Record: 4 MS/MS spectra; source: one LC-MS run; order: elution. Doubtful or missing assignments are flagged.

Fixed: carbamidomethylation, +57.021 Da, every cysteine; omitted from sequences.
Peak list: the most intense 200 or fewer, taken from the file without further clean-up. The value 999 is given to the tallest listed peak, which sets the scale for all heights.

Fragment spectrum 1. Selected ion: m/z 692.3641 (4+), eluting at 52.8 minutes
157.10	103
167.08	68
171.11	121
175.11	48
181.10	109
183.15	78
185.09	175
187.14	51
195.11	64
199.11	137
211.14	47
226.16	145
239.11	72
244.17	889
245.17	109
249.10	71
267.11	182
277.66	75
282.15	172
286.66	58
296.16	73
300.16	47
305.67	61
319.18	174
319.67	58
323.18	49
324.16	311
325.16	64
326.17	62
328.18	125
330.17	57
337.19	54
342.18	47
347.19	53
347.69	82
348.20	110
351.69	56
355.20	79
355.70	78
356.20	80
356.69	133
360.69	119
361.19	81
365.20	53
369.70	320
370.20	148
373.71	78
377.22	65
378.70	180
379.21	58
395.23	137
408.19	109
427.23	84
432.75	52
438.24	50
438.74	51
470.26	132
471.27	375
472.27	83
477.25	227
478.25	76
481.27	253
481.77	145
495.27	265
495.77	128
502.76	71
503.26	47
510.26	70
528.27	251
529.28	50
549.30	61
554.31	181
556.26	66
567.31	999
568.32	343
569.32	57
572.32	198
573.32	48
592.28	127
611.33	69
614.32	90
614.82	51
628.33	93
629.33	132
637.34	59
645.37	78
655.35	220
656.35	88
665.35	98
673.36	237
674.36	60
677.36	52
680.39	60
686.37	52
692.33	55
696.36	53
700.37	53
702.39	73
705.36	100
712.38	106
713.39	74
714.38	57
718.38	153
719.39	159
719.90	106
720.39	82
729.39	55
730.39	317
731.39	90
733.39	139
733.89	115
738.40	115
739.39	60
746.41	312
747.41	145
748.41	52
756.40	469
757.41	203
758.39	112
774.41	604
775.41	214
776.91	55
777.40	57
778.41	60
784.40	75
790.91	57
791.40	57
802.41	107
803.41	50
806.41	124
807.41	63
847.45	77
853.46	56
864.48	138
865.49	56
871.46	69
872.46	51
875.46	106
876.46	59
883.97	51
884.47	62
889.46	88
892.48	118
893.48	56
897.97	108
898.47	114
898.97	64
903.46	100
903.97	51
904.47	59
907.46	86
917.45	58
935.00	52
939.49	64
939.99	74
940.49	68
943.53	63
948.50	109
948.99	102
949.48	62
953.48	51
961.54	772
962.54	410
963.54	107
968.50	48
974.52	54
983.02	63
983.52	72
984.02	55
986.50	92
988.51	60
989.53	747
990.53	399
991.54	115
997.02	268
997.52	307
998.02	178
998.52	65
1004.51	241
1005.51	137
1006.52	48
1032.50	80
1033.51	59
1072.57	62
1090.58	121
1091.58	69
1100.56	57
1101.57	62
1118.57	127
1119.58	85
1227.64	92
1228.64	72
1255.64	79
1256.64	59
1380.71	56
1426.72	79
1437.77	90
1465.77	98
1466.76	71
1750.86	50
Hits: {"RKADTTTPTT[Formyl]IDPIHEPPSLPPEPK": "moderate", "RKADTTTPT[Formyl]TIDPIHEPPSLPPEPK": "very weak"}
The site of the modification is ambiguous.
Ion assignments under the best match: 567.31 [y(5)] | 244.17 [y(2)] | 961.54 [y(9)] | 774.41 [b(7)] | 756.40 [b(7)-H2O] | 962.54 [y(9) isotope] | 471.27 [b(4)] | 568.32 [y(5) isotope] | 324.16 [internal-EPP] | 997.52 [y(18)^2+ isotope] | 997.02 [y(18)^2+] | 481.27 [y(9)^2+] | 673.36 [b(6)] | 477.25 [internal-PIHE] | 655.35 [b(6)-H2O] | 775.41 [b(7) isotope] | 757.41 [b(7)-H2O isotope] | 572.32 [b(5)] | 267.11 [internal-HE] | 554.31 [b(5)-H2O] | 378.70 [b(7)-H2O^2+] | 998.02 [y(18)^2+ 2nd isotope] | 185.09 [internal-PS] | 282.15 [internal-PPS] | 719.39 [y(13)^2+] | 226.16 [y(2)-H2O] | 481.77 [y(9)^2+ isotope] | 864.48 [y(8)] | 199.11 [internal-TP] | 395.23 [internal-PPSL] | 470.26 [y(4)] | 328.18 [b(6)-H2O^2+] | 171.11 [internal-TP-CO] | 1090.58 [y(10)] | 898.47 [y(16)^2+ isotope] | 348.20 [internal-PIH] | 245.17 [y(2) isotope] | 181.10 [internal-TP-H2O] | 948.50 [y(17)^2+] | 897.97 [y(16)^2+] | 963.54 [y(9) 2nd isotope] | 719.90 [y(13)^2+ isotope] | 157.10 [internal-PS-CO] | 948.99 [y(17)^2+ isotope] | 903.46 [b(16)^2+] | 1227.64 [y(11)] | 614.32 [y(11)^2+] | 1437.77 [y(13)] | 889.46 [y(16)-NH3^2+] | 427.23 [b(8)-H2O^2+] | 472.27 [b(4) isotope] | 720.39 [y(13)^2+ 2nd isotope] | 1426.72 [b(13)] | 355.20 [y(3)-H2O] | 183.15 [internal-PI-CO] | 645.37 [a(6)] | 847.45 [y(8)-NH3] | 478.25 [internal-PIHE isotope] | 277.66 [b(5)-H2O^2+] | 939.99 [y(17)-H2O^2+ isotope] | 239.11 [internal-HE-CO] | 1228.64 [y(11) isotope] | 249.10 [internal-HE-H2O] | 871.46 [b(8)] | 1091.58 [y(10) isotope] | 167.08 [internal-PS-H2O] | 940.49 [y(17)-H2O^2+ 2nd isotope] | 556.26 [internal-PTT[Formyl]ID] | 998.52 [y(18)^2+ 3rd isotope] | 195.11 [internal-PP] | 939.49 [y(17)-H2O^2+] | 898.97 [y(16)^2+ 2nd isotope] | 325.16 [internal-EPP isotope] | 943.53 [y(9)-H2O] | 326.17 [internal-IDP] | 1072.57 [y(10)-H2O] | 549.30 [y(5)-H2O] | 674.36 [b(6) isotope] | 988.51 [y(18)-NH3^2+] | 904.47 [b(16)^2+ 2nd isotope] | 286.66 [b(5)^2+] | 379.21 [b(7)-H2O^2+ isotope] | 1100.56 [b(20)^2+] | 777.40 [y(14)^2+ isotope] | 569.32 [y(5) 2nd isotope] | 853.46 [b(8)-H2O] | 865.49 [y(8) isotope] | 776.91 [y(14)^2+] | 337.19 [b(6)^2+] | 696.36 [b(19)^3+] | 432.75 [y(8)^2+] | 614.82 [y(11)^2+ isotope] | 903.97 [b(16)^2+ isotope] | 872.46 [b(8) isotope] | 573.32 [b(5) isotope] | 211.14 [internal-PI] | 300.16 [internal-TTP]

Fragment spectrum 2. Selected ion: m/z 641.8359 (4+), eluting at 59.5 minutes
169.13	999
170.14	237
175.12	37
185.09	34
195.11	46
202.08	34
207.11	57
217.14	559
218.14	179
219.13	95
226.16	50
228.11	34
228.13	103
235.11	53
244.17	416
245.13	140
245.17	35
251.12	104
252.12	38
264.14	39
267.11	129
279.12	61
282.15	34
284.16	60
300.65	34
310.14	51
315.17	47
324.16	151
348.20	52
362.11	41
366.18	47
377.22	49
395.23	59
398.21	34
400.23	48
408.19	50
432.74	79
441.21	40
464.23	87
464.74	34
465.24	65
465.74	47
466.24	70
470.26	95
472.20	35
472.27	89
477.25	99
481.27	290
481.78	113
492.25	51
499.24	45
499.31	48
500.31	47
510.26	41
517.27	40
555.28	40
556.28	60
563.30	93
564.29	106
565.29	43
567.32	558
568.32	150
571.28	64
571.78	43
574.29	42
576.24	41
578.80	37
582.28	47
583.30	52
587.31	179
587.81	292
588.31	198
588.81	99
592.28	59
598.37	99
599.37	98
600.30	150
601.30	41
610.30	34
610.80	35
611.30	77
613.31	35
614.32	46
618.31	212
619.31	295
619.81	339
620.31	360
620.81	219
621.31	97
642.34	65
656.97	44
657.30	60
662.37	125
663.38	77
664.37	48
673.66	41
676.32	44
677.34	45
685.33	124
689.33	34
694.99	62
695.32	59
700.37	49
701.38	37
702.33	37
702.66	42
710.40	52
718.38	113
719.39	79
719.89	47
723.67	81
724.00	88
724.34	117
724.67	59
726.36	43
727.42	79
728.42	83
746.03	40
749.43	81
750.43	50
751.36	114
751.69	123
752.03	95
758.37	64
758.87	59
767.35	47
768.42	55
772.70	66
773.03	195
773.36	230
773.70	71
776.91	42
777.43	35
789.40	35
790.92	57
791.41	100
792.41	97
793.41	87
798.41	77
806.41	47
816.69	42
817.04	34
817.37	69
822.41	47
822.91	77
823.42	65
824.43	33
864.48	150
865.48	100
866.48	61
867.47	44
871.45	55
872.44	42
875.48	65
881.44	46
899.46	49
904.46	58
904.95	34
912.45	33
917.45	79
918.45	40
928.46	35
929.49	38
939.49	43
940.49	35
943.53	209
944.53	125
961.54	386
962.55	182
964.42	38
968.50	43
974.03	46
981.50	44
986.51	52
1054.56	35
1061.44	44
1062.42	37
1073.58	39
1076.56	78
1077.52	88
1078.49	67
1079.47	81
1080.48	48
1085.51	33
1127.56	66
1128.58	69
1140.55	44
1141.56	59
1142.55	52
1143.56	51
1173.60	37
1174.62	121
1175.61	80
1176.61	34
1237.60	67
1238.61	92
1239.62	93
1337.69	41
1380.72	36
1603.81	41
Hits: unknown

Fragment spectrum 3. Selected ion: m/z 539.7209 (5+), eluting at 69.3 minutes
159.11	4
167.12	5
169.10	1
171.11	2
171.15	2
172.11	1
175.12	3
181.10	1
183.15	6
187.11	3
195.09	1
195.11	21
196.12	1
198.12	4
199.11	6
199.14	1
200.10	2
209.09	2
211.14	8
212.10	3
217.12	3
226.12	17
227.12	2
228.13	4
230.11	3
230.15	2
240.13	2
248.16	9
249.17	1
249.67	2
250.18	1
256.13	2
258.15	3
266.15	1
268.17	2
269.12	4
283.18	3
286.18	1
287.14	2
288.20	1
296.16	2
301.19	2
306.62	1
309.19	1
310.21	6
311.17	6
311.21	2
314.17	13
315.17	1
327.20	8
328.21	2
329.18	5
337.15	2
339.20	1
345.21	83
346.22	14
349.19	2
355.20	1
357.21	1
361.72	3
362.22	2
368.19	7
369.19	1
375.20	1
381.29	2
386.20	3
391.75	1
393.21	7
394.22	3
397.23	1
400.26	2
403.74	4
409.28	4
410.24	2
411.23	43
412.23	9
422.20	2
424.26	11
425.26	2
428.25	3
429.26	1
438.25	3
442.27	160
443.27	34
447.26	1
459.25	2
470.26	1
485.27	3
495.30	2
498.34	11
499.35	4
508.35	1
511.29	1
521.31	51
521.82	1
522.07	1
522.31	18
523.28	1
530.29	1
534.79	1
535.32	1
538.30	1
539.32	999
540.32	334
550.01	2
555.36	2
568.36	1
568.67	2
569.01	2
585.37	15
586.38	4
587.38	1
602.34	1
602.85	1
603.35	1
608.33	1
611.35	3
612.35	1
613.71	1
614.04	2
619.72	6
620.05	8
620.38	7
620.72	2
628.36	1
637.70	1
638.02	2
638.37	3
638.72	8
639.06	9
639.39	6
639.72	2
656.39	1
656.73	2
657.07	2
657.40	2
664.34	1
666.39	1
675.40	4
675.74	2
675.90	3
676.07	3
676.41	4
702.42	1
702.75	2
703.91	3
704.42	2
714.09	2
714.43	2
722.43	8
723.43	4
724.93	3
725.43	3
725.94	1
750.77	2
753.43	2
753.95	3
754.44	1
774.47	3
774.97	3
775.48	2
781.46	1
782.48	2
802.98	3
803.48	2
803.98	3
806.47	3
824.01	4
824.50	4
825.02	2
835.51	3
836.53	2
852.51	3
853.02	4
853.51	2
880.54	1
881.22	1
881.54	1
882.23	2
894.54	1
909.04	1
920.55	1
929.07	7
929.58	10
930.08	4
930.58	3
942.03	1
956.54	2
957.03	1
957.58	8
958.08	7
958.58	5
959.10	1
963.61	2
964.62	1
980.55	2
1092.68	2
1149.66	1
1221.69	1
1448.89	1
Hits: unassigned

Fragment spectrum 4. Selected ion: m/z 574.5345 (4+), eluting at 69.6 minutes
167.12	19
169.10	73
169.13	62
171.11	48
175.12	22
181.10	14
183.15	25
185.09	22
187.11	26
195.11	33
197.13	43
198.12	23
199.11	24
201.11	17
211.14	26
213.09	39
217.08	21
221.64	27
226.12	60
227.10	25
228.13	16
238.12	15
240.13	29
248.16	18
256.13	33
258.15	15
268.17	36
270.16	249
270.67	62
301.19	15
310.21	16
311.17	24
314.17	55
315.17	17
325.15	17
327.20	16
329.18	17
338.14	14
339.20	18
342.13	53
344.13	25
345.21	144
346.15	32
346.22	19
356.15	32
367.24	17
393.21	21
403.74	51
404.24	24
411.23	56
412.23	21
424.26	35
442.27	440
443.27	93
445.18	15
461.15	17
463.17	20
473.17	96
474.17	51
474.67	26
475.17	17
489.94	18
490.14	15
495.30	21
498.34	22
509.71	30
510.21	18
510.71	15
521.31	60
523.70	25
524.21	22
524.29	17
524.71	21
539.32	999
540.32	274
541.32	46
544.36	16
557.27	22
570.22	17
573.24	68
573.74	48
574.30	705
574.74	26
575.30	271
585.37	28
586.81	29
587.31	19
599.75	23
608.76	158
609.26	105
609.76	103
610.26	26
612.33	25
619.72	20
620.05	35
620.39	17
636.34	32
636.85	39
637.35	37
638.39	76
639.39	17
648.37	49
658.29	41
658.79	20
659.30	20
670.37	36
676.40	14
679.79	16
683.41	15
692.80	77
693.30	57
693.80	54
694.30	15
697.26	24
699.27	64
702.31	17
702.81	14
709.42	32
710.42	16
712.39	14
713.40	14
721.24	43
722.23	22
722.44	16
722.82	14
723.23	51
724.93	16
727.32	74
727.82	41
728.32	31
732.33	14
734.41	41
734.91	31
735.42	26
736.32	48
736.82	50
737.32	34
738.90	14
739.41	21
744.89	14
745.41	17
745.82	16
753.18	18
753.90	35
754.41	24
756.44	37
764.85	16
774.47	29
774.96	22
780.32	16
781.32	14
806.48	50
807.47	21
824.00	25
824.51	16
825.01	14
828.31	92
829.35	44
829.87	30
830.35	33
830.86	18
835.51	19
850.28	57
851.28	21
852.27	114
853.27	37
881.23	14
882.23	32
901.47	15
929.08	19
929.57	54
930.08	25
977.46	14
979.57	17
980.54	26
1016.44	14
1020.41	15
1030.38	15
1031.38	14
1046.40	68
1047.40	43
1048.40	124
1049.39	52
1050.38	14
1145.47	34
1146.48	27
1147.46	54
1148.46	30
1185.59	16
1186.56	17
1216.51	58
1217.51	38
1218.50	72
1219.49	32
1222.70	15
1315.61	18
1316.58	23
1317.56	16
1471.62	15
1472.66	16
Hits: no confident match

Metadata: The sample comes from Homo sapiens. The study asks how PRMT2/4-mediated arginine methylation regulates BRD4 in transcription and DNA repair. Myc-BRD4 expressed in HEK293T cells was immunoprecipitated, gel-separated and digested to map arginine methylation sites by LC-MS/MS. The sample was digested using trypsin. Which instrument and fragmentation? Orbitrap Fusion Lumos and HCD.